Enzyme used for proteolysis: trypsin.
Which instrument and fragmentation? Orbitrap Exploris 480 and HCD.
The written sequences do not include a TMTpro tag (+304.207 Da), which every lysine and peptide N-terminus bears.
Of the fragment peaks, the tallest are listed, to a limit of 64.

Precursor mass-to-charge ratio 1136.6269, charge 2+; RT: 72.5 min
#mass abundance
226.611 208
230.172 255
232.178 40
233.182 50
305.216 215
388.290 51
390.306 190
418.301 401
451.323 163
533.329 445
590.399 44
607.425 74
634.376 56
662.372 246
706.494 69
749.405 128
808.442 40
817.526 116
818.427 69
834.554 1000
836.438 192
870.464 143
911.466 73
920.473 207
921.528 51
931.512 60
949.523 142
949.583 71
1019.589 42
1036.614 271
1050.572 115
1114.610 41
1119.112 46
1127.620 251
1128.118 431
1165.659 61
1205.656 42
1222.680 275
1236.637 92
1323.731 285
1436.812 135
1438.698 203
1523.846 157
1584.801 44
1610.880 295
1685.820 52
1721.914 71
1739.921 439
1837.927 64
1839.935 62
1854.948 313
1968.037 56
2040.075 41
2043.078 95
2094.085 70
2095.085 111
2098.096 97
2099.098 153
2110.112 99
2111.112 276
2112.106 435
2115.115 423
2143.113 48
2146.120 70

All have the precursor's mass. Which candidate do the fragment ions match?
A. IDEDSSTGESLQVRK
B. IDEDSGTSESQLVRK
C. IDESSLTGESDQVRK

IDESSLTGESDQVRK, option C.

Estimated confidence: near certain, 99%
Identified fragments:
834.554,y4
533.329,b2
1739.921,y13
1128.118,prec-NH3++
418.301,b1
1854.948,y14
1610.880,y12
1323.731,y9
1222.680,y8
1036.614,y6
1127.620,prec-H2O++
662.372,b3
305.216,whole tag
1438.698,b11
836.438,b5
390.306,a1
451.323,y1
1523.846,y11
870.464,y13++
949.523,b6
1436.812,y10
749.405,b4
817.526,y4-NH3
1050.572,b7
1236.637,b9
607.425,y2
911.466,b14++
949.583,y5
1721.914,y13-H2O
706.494,y3
818.427,b5-H2O
1837.927,y14-NH3
1165.659,y7
931.512,b6-H2O
634.376,a3
921.528,a6
590.399,y2-NH3
1019.589,y6-NH3
1205.656,y8-NH3
808.442,a5